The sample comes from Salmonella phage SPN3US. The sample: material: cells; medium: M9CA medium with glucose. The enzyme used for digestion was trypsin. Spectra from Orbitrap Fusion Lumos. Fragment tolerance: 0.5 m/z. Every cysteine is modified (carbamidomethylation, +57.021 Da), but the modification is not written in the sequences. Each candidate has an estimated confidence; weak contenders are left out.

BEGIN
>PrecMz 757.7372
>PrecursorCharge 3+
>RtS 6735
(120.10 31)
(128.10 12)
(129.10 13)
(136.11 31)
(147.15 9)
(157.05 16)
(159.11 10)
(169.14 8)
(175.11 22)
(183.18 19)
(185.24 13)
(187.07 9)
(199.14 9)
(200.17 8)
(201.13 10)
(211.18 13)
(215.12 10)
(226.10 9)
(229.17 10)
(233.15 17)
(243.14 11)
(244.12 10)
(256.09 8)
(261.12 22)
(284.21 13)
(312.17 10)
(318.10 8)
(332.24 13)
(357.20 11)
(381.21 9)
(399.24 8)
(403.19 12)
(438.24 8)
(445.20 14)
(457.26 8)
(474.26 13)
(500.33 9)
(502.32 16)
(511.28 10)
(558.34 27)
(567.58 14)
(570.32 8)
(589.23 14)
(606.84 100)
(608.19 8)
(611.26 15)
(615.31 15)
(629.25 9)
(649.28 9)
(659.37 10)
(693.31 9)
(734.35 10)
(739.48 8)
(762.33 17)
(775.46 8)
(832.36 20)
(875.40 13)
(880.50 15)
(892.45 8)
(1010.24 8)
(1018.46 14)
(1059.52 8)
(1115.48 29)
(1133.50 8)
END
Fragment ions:
y1 +R: 175.11
y3 +LD: 403.19
y4 +W: 589.23
y6 +SV: 775.46
y7 +G: 832.36
y8 +W: 1018.46
y9 +P: 1115.48
y9²⁺: 558.34
y10²⁺ +P: 606.84
b2 +LF: 261.12
b7: 762.33
b8 +L: 875.40
b8²⁺: 438.24
b10 +PS: 1059.52
y1-H2O: 157.05
a2: 233.15
a7: 734.35
Imm-F: 120.10
Imm-Y: 136.11
Imm-W: 159.11
Top candidate: LFIGPYALPSPPWGSVWLDR (confident)
Calculated mass: 2270.1888 Da; Precursor error: +0.4 ppm; Matched intensity: 48%; Backbone bonds with an ion: 11 of 19; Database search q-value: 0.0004; Neutral mass: 2270.190 Da; Order taken from the database: L1-F2, I3-A7, P9-S10, S15-V16, L18-D19